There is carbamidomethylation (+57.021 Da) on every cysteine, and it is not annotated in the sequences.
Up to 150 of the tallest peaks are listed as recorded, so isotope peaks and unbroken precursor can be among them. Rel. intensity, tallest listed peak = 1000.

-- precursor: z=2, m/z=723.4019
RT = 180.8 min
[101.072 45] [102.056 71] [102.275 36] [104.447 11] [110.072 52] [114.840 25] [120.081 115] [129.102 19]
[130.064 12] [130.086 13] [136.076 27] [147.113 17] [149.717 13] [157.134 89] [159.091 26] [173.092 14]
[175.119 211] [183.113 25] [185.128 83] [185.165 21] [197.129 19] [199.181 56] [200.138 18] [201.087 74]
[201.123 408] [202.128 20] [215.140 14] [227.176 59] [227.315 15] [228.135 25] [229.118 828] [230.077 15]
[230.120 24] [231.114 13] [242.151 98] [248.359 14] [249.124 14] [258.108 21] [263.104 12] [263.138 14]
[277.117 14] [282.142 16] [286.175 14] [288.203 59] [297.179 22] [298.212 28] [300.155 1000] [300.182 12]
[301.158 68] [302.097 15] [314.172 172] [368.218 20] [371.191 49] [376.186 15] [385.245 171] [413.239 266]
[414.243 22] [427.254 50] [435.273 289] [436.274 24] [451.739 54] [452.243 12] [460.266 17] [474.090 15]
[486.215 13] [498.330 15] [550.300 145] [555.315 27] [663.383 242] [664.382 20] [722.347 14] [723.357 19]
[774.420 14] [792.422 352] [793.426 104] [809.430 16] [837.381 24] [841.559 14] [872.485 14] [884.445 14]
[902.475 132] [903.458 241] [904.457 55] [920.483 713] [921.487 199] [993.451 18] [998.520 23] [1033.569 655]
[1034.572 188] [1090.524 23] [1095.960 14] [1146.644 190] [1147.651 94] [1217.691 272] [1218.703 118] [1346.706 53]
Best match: VEALIQEIDFLR
Certainty: 0.99
Calculated monoisotopic mass: 1444.7926 Da
Matched intensity: 90%
Cleavages seen: 10 of 11
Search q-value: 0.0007
Neutral mass: 1444.789 Da
Order not shown by the fragments: V1-E2
Identified fragments: 300.155 b3+, 229.118 b2+, 920.483 y7+, 1033.569 y8+, 201.123 a2+, 792.422 y6+, 435.273 y3+, 1217.691 y10+, 413.239 b4+, 663.383 y5+, 903.458 y7-NH3+, 175.119 y1+, 921.487 y7+ M+1, 1146.644 y9+, 1034.572 y8+ M+1, 314.172 internal EAL, 385.245 a4+, 550.300 y4+, 902.475 y7-H2O+, 1218.703 y10+ M+1, 120.081 immonium F, 793.426 y6+ M+1, 242.151 internal IQ, 1147.651 y9+ M+1, 157.134 internal AL-CO, 185.128 internal AL, 201.087 internal EA, 102.056 immonium E, 301.158 b3+ M+1, 288.203 y2+, 227.176 internal LI, 199.181 internal LI-CO, 904.457 y7-NH3+ M+1, 451.739 y7-H2O++, 427.254 internal EALI, 371.191 internal IQE, 101.072 immonium Q, 298.212 internal ALI, 230.120 b2+ M+1, 436.274 y3+ M+1, 414.243 b4+ M+1, 258.108 internal QE, 202.128 a2+ M+1, 664.382 y5+ M+1, 282.142 b3-H2O+, 376.186 internal IDF, 173.092 internal EA-CO, 774.420 y6-H2O+, 452.243 y7-H2O++ M+1, 263.104 internal DF

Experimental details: The sample comes from Homo sapiens. The sample: material: tumor tissue; clinical group: adamantinomatous craniopharyngioma. Digestion protease: trypsin. Instrument: Q Exactive Plus; fragmentation: HCD.